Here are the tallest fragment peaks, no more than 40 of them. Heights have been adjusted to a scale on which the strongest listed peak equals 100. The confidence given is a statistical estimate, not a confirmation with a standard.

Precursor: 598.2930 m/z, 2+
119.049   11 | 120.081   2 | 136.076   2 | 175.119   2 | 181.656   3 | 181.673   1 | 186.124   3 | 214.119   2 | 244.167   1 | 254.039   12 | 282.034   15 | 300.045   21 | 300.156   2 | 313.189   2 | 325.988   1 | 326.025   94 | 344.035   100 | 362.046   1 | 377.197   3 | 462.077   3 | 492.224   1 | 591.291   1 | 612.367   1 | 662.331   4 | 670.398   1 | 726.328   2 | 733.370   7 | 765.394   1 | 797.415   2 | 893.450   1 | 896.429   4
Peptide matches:
- ADLYAAVDAMR, probability 90%
PTMs: none
Elemental formula: C51H82N14O17S
Error: +1.0 ppm
Bonds covered: 7 of 10
Protein match: Conserved protein (Rv2237A, I6XDU8)
Neutral mass: 1194.571 Da
Fragment annotation: y1 at 175.12, y3 at 377.20, y4 at 492.22, y5 at 591.29, y6 at 662.33, y7 at 733.37, y8 at 896.43, b3 at 300.16, imm Y at 136.08

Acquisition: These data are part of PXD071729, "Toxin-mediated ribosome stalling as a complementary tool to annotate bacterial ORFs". Sample from Mycobacterium tuberculosis H37Rv. The enzyme used for digestion was trypsin. Which instrument? Orbitrap Eclipse.